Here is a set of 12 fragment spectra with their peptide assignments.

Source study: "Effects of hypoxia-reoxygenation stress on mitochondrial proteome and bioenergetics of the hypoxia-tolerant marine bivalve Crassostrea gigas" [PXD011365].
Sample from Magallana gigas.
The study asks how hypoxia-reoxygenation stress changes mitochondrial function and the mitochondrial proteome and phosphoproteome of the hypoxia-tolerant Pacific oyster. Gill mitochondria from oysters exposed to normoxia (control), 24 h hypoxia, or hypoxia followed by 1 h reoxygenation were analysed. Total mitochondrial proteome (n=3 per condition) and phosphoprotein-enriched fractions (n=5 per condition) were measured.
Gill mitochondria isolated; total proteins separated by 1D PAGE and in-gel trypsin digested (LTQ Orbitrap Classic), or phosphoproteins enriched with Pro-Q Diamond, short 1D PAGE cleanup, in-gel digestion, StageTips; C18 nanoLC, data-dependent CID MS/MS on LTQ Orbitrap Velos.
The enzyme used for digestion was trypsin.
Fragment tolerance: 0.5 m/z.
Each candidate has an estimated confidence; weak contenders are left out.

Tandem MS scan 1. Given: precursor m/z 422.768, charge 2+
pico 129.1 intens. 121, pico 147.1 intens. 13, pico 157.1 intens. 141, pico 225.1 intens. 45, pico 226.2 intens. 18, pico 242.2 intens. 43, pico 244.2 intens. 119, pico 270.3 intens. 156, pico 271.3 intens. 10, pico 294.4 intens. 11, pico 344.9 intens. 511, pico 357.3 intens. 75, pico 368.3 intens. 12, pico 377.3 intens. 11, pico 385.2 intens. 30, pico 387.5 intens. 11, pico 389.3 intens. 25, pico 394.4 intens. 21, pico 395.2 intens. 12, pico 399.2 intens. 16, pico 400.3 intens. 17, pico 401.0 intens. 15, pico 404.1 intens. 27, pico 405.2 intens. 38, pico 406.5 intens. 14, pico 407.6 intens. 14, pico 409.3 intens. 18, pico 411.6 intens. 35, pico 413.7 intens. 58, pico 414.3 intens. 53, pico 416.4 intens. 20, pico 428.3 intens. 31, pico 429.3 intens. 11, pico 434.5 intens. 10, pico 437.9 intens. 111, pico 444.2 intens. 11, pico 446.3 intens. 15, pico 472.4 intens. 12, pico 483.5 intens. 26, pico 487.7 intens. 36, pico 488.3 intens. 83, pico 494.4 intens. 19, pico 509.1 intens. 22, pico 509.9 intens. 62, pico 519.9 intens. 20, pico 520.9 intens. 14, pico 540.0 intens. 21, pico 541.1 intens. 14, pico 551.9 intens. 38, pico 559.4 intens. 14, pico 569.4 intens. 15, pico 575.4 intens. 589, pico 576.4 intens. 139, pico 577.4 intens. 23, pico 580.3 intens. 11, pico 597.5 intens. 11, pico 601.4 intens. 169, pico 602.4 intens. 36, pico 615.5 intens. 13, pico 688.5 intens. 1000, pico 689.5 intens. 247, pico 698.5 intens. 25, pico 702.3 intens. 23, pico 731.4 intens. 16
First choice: GVIFALPK 0.99
Annotation: y6+ 688.5; y5+ 575.4; y6++ 344.9; y6+ isotope 689.5; b6+ 601.4; b3+ 270.3; b2+ 157.1; y5+ isotope 576.4; a2+ or y1-H2O+ 129.1; y2+ 244.2; b5+ 488.3; y3+ 357.3; a3+ 242.2; b6+ isotope 602.4; y4+ 428.3; a4+ 389.3; b7+ 698.5; y7++ 394.4; y4+ isotope 429.3

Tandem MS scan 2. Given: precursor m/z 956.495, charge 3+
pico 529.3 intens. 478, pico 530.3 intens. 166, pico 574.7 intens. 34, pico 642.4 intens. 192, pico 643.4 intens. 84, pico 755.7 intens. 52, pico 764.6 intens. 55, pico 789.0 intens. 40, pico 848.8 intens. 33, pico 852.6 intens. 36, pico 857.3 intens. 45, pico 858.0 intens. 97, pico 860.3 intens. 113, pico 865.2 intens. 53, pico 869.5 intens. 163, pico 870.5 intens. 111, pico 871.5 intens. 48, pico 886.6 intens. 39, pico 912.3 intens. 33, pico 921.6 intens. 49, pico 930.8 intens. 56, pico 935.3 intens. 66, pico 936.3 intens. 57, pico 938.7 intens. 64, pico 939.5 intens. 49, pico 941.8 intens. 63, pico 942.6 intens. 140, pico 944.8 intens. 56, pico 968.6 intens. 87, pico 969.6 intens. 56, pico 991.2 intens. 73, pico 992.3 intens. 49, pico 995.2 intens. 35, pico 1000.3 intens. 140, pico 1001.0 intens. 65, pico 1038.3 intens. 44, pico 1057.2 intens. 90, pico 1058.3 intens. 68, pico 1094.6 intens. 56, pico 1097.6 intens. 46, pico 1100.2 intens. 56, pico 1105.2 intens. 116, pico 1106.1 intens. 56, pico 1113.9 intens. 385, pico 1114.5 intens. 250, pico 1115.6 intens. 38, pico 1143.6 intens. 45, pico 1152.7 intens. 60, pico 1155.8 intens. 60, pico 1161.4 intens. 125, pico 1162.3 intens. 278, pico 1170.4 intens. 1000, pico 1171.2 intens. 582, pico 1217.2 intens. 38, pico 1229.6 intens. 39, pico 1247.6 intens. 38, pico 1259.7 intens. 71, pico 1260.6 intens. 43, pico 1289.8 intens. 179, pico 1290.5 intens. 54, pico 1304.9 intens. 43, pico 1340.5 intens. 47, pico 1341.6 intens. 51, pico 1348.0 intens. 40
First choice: DRYPVGDNAQIQGIDAWVNILPSGIR 0.90
Annotation: b21++ 1170.4; y5+ 529.3; b20++ 1113.9; y6+ 642.4; y24-H2O++ 1289.8; y5+ isotope 530.3; y8+ 869.5; b18++ 1000.3; y8+ isotope 870.5; b19++ 1057.2; y9+ 968.6; y6+ isotope 643.4; y9+ isotope 969.6; b14++ 764.6; b11+ 1229.6; y23++ 1217.2

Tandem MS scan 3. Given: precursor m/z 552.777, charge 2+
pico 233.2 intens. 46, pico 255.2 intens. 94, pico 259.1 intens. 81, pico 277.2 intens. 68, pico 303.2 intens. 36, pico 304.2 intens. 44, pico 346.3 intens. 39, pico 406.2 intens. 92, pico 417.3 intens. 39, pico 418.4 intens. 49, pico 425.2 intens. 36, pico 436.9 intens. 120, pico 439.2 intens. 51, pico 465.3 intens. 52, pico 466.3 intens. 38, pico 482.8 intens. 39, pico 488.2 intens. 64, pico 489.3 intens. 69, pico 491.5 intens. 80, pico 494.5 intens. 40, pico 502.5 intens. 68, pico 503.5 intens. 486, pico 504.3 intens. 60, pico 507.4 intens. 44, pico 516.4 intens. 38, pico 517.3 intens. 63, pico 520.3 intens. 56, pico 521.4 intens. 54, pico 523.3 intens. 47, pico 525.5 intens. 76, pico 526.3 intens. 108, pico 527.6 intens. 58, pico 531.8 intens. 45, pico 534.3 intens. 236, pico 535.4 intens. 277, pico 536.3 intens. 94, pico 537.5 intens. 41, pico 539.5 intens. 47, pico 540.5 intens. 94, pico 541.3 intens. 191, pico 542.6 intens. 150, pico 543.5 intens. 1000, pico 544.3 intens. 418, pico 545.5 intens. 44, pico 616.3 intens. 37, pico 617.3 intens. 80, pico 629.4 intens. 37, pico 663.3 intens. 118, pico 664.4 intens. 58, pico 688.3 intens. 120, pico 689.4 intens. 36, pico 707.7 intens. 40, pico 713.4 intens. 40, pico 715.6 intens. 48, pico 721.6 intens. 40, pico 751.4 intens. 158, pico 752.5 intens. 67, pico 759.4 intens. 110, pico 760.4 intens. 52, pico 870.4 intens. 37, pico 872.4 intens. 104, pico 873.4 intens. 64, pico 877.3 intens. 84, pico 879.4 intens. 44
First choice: TMLAAQADQR 0.99
Annotation: precursor-H2O++ 543.5; y8++ 436.9; y6+ 688.3; y7+ 759.4; y8+ 872.4; y5+ 617.3; y4+ 489.3; y8+ isotope 873.4; b5+ 488.2; y7+ isotope 760.4; b2+ 233.2; b3+ 346.3; b4+ 417.3; b6+ 616.3; y6+ isotope 689.4; y2+ 303.2

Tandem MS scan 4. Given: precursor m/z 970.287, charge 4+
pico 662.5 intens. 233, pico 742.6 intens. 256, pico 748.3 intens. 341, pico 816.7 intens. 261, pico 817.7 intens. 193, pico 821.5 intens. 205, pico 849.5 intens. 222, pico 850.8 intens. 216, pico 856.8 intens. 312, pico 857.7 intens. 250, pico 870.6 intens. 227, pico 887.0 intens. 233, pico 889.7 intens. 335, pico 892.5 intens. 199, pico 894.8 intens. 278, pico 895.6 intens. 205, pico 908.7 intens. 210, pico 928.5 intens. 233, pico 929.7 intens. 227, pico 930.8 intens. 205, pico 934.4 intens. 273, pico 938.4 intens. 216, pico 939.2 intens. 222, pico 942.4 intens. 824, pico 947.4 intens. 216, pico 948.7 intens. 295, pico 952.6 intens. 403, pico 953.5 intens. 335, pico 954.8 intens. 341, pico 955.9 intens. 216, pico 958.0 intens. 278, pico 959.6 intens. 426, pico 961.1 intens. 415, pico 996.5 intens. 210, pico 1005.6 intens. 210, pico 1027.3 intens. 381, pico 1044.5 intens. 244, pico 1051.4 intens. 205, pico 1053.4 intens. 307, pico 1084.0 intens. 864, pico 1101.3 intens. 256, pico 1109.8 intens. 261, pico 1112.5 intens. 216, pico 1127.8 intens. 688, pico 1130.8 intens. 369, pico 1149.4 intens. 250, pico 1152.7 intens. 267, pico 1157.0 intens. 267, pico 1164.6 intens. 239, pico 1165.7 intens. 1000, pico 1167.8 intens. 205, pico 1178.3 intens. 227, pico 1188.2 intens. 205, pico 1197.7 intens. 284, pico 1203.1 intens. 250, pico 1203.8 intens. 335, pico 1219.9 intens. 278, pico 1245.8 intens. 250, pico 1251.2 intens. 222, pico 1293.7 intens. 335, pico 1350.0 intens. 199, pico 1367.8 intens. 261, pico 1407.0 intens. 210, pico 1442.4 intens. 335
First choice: AQDIGVWFKILDALAQLAVISNAFLIAFTSEFLPR 0.90
Annotation: b20++ 1084.0; b17++ 942.4; b19++ 1027.3; y6+ 748.3; y11+ 1293.7; b23++ 1219.9; y7+ 849.5; y8+ 996.5; b15++ 821.5; b25++ 1350.0

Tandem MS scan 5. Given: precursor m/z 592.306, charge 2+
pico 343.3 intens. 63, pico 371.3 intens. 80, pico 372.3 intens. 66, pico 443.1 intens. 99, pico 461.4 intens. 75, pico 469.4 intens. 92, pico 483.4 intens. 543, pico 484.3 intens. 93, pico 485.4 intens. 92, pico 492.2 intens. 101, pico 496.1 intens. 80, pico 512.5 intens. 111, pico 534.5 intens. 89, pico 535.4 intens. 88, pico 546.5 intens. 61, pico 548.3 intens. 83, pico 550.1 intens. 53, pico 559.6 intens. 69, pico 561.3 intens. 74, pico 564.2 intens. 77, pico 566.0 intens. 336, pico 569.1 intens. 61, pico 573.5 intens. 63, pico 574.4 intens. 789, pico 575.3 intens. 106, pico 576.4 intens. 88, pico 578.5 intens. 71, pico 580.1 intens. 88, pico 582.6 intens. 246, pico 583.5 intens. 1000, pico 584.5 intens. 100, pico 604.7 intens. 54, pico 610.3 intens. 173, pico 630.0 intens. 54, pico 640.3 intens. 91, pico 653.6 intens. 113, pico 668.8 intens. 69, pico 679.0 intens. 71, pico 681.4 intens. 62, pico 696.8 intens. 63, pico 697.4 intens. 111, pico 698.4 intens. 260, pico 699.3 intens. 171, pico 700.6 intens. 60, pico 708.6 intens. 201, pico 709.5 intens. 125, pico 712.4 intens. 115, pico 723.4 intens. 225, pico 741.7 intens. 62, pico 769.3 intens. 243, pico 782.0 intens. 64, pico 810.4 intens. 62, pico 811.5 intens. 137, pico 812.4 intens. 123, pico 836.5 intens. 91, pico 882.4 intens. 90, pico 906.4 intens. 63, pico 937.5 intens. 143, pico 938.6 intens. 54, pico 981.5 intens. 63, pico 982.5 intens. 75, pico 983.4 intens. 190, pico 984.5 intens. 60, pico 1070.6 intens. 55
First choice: ISTLEQYAMK 0.99
Annotation: precursor-H2O++ 583.5; y8-H2O++ 483.4; y6+ 769.3; y8+ 983.4; y8++ 492.2; y5+ 640.3; y7+ 882.4; b8+ 906.4; y8+ isotope 984.5; y9+ 1070.6

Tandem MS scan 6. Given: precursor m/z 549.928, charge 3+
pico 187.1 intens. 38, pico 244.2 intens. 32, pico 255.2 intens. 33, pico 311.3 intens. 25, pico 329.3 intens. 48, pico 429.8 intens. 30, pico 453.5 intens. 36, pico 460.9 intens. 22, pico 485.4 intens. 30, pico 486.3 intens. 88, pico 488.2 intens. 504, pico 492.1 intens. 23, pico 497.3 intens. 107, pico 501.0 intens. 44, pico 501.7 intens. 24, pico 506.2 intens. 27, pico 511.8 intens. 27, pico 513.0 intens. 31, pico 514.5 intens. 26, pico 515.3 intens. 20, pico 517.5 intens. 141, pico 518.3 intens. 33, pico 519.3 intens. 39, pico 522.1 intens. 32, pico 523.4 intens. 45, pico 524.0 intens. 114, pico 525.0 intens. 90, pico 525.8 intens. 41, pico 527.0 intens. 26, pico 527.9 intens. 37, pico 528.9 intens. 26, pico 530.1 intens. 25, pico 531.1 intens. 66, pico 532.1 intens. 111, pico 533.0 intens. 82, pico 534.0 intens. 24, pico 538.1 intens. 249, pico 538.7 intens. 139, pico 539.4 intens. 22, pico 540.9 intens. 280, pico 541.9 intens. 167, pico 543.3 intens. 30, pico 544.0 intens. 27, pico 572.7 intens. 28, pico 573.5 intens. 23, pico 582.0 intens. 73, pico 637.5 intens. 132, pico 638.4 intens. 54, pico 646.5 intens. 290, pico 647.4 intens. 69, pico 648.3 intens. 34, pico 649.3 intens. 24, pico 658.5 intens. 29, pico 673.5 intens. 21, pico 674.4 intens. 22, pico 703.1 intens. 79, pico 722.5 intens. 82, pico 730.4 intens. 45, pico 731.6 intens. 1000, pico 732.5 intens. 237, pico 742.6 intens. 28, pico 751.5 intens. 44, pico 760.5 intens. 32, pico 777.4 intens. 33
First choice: GEGIEEKKEEENEK 0.99
Annotation: y12++ 731.6; y12+++ 488.2; y10++ 646.5; y8++ 517.5; y10-H2O++ 637.5; b5+ 486.3; y12-H2O++ 722.5; y4+ 519.3; b2+ 187.1; y6+ 777.4; b3+ 244.2

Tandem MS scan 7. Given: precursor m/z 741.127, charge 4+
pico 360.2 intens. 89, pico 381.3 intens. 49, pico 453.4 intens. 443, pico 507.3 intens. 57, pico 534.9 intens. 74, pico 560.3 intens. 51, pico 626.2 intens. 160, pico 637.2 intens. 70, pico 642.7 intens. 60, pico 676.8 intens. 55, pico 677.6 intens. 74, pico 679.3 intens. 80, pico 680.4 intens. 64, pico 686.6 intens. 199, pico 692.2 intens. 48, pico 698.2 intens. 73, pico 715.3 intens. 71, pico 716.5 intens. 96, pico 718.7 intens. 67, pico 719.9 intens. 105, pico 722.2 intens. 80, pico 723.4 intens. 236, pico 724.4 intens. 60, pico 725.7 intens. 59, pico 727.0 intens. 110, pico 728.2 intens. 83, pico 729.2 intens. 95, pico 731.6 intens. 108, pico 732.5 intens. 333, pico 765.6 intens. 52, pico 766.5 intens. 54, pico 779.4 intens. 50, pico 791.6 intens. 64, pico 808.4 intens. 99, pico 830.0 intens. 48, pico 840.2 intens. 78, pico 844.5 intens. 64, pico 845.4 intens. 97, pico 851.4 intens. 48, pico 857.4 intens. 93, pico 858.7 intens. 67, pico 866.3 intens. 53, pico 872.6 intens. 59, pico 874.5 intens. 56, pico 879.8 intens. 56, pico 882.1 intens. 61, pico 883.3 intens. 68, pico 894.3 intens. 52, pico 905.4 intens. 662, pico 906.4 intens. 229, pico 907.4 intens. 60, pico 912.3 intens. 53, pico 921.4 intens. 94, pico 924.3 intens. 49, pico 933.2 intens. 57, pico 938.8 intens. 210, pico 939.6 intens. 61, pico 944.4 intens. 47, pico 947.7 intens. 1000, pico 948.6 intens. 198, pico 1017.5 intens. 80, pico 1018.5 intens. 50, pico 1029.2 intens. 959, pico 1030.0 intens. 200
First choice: LSDSVKEQDIIVHTLSQYPEMNSSIK 0.90
Annotation: b17++ 947.7; b18++ 1029.2; y8+ 905.4; y8++ 453.4; y8+ isotope 906.4; b17-H2O++ 938.8; b18+++ or y18-H2O+++ 686.6; y7+ 808.4; y24+++ 921.4; y6+ 679.3

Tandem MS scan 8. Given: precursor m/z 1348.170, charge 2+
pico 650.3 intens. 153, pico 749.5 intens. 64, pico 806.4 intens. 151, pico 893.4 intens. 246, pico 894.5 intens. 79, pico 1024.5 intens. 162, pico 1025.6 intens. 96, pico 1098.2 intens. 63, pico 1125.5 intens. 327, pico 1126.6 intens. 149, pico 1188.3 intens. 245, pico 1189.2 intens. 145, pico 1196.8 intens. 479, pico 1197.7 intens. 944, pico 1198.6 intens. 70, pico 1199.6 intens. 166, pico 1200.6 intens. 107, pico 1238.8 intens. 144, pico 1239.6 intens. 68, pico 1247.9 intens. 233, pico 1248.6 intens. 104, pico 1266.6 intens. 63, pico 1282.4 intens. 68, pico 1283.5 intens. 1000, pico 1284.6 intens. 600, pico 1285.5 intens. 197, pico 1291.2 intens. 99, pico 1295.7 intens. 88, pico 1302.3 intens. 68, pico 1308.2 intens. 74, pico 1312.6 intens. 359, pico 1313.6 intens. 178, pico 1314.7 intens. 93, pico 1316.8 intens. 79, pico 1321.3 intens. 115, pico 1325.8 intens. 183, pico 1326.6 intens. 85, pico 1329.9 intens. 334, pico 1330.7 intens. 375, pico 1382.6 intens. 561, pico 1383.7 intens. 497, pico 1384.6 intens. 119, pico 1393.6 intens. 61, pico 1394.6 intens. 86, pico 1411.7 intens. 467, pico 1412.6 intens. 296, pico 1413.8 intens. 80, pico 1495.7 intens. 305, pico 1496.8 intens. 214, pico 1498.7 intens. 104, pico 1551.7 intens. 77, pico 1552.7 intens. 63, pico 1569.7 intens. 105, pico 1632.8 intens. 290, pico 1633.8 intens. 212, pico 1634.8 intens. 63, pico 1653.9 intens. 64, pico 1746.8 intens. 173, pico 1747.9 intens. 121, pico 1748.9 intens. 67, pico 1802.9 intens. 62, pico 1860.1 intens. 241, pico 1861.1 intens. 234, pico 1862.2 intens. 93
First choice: LSTPTYGDLNHLVSATMSGVTTC(cam)LR with an M+1 precursor 0.90
Annotation: y12+ 1283.5; y12+ isotope 1284.6; y13+ 1382.6; y13+ isotope 1383.7; y22++ 1196.8; b13+ 1411.7; b12+ 1312.6; y10+ 1125.5; y14+ 1495.7; b13+ isotope 1412.6; y15+ 1632.8; y8+ 893.4; y23++ 1247.9; y14+ isotope 1496.8; y15+ isotope 1633.8; b12+ isotope 1313.6; y16+ 1746.8; b11+ 1199.6; y9+ 1024.5; y5+ 650.3; y7+ 806.4; y10+ isotope 1126.6; y16+ isotope 1747.9; b11+ isotope 1200.6; b15+ 1569.7; b14+ 1498.7; y24++ 1291.2; y9+ isotope 1025.6; b13-NH3+ 1394.6; y8+ isotope 894.5; b15-H2O+ 1551.7; y6+ 749.5; y20++ 1098.2; y12-NH3+ 1266.6; b13-H2O+ 1393.6

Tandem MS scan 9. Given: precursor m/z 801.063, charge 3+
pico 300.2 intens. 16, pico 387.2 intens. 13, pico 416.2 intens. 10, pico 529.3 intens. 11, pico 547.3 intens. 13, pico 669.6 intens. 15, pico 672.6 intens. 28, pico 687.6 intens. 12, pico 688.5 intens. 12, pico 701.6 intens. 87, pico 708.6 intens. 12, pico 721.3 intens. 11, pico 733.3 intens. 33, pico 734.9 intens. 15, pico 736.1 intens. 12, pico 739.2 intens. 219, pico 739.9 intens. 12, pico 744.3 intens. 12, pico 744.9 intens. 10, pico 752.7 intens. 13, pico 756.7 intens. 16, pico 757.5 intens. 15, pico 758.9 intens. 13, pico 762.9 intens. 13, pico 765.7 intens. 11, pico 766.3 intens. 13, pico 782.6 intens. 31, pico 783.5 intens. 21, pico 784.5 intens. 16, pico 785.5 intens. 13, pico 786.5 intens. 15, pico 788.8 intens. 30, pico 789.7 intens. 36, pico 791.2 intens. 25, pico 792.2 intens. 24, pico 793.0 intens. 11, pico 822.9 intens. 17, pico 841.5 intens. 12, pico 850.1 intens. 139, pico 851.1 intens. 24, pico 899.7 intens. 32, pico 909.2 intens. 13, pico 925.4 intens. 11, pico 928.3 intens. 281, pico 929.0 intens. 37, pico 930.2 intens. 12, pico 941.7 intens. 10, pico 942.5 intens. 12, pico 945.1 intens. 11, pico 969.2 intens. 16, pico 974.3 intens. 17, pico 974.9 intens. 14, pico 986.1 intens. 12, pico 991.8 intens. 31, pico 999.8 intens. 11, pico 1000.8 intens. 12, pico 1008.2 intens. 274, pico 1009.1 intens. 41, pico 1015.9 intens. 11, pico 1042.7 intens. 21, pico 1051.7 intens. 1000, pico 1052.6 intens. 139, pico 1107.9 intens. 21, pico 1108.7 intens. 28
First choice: DAISC(cam)GVNEVAIFGAASETFSKK 0.90
Annotation: y20++ 1051.7; y18++ 928.3; y19++ 1008.2; y6+ or y21+++ 739.2; y16++ 850.1; y20+++ 701.6; y17++ 899.7; y19+++ 672.6; y21++ 1107.9; y20-H2O++ 1042.7

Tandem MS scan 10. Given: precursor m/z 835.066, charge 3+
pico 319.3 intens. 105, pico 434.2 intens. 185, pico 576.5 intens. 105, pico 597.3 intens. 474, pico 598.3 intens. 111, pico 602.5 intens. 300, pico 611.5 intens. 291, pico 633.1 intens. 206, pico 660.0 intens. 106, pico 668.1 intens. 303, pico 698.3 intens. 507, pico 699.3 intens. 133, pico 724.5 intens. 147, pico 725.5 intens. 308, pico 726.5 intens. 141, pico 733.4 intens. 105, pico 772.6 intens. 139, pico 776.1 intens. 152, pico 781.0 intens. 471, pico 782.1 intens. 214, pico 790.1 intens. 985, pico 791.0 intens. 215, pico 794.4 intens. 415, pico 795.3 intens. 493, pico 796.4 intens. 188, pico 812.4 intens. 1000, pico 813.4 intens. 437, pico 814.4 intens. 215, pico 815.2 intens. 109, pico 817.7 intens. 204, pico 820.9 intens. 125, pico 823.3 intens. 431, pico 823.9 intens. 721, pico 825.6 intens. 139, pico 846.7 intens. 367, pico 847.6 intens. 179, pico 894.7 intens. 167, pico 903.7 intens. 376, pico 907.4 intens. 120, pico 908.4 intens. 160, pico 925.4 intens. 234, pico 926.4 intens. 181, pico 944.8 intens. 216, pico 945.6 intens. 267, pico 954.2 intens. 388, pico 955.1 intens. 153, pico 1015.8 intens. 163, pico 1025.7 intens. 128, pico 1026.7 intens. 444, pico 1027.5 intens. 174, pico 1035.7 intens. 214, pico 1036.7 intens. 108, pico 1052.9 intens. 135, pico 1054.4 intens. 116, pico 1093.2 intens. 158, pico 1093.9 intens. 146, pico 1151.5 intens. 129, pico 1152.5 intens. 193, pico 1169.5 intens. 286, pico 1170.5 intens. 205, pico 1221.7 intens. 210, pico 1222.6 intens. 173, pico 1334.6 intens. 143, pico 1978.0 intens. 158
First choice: GLNDGLNHWTIIDELNTYDSGR 0.90
Annotation: y7+ 812.4; b14++ 790.1; y6+ 698.3; y7-NH3+ 795.3; y5+ 597.3; b14-H2O++ 781.0; b18-H2O++ 1026.7; y7+ isotope 813.4; y7-H2O+ 794.4; b17++ 954.2; b16++ 903.7; b15++ 846.7; b13++ 725.5; b12++ 668.1; b11-H2O++ 602.5; b11++ 611.5; y10+ 1169.5; y8+ 925.4; b18++ 1035.7; b11+ 1221.7; y10+ isotope 1170.5; y10-NH3+ 1152.5; y7-NH3+ isotope 796.4; y4+ 434.2; b11+ isotope 1222.6; b16-H2O++ 894.7; y8-NH3+ 908.4; b19++ 1093.2; b12+ 1334.6; y18++ 1052.9; y6+ isotope 699.3; y10-H2O+ 1151.5; y8-H2O+ 907.4; y9+ 1054.4; y5+ isotope 598.3; y3+ 319.3

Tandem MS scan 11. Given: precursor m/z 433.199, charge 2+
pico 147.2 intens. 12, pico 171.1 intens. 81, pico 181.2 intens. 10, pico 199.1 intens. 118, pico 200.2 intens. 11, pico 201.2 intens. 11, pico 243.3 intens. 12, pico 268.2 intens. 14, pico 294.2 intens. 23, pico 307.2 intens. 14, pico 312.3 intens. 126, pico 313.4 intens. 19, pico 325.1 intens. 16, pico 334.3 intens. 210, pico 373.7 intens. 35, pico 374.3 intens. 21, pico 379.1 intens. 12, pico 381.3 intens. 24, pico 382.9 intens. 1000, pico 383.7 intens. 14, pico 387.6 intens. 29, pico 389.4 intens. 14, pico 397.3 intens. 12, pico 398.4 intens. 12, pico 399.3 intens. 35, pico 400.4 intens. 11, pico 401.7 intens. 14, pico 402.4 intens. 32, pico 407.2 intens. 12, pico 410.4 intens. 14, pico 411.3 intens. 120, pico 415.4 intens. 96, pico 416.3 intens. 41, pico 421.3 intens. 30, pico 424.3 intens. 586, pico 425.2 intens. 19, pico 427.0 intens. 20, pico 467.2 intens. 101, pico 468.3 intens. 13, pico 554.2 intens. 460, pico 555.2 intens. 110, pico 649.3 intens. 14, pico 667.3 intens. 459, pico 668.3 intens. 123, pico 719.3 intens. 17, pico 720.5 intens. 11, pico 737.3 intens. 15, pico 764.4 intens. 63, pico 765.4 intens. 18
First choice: TPLSC(cam)C(cam)K 0.99
Annotation: y6++ 382.9; precursor-H2O++ 424.3; y4+ 554.2; y5+ 667.3; y5++ 334.3; b3+ 312.3; y5+ isotope 668.3; b2+ 199.1; y4+ isotope 555.2; y3+ 467.2; a2+ 171.1; y6+ 764.4; b4+ 399.3; y6-H2O++ 373.7; b4-H2O+ 381.3; b3-H2O+ 294.2; y6+ isotope 765.4; y3+ isotope 468.3; b4+ isotope 400.4

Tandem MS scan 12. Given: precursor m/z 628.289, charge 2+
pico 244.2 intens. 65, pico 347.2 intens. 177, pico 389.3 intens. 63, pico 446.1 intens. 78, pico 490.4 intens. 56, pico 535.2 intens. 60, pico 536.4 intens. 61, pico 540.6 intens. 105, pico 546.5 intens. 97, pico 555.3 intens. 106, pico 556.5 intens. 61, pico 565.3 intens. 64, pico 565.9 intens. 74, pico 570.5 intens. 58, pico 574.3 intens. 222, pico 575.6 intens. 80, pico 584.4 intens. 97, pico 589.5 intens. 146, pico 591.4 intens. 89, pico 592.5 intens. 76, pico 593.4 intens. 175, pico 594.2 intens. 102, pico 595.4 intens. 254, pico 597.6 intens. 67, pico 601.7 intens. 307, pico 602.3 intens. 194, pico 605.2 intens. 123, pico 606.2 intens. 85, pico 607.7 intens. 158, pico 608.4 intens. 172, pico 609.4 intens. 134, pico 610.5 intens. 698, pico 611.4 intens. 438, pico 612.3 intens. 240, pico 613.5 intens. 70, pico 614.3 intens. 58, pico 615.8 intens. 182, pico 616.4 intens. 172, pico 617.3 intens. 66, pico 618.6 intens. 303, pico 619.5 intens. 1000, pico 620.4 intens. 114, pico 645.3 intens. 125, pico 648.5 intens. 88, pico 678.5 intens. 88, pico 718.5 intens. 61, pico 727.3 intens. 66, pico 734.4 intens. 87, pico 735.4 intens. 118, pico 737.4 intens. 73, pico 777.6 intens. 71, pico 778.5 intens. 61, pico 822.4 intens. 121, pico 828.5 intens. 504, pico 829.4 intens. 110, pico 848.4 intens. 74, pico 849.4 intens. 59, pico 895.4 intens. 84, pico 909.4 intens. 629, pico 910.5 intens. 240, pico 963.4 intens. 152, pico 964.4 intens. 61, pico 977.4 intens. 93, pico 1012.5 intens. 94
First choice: WC(cam)SSGSTTTIR 0.99
Annotation: precursor-H2O++ 619.5; y9+ 909.4; y9+ isotope 910.5; y5-NH3+ 574.3; b2+ 347.2; y8+ 822.4; y7+ 735.4; y5+ 591.4; y6+ 678.5; y3+ 389.3; y7-NH3+ 718.5; y10++ 535.2; y4+ 490.4